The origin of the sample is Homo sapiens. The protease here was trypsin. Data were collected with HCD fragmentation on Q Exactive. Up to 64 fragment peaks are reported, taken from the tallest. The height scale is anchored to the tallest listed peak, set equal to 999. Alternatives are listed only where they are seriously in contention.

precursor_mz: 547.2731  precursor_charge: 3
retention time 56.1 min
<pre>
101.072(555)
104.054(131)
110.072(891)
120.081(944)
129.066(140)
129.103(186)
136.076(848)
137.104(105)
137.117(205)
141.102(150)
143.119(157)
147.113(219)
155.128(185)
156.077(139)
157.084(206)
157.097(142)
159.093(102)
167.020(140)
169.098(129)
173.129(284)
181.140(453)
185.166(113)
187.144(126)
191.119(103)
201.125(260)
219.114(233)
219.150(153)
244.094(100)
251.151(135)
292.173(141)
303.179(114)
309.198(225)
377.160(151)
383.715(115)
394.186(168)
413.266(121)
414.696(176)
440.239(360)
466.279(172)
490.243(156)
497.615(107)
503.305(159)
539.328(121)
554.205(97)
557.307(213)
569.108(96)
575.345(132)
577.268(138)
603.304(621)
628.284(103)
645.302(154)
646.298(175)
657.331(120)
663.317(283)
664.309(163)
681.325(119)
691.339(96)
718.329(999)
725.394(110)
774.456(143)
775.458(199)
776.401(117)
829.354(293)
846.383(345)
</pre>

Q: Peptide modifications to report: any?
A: Yes, record a heavy SILAC label on R13.

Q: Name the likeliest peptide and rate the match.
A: QQHLSSLQDYMQR(+6) [99%]

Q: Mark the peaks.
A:
- a1, 101.07
- Imm-M, 104.05
- Imm-H, 110.07
- Imm-Y, 136.08
- internal-LS-CO, 173.13
- y1, 181.14
- internal-LS, 201.13
- internal-QD, 244.09
- internal-HL, 251.15
- y2-NH3, 292.17
- y2, 309.20
- b3-NH3, 377.16
- b3, 394.19
- y6-H2O++, 414.70
- y3, 440.24
- b4-NH3, 490.24
- b5-NH3, 577.27
- y4, 603.30
- b6-H2O, 663.32
- b6-NH3, 664.31
- y5, 718.33
- b7-H2O, 776.40
- y6-NH3, 829.35
- y6, 846.38

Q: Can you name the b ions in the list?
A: b3.

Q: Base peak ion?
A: The peak at m/z 718.329 comes from y5, that is, the last 5 residues (DYMQR), charge 1+.

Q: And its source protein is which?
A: Periplakin (PPL, O60437), residues 209 to 221.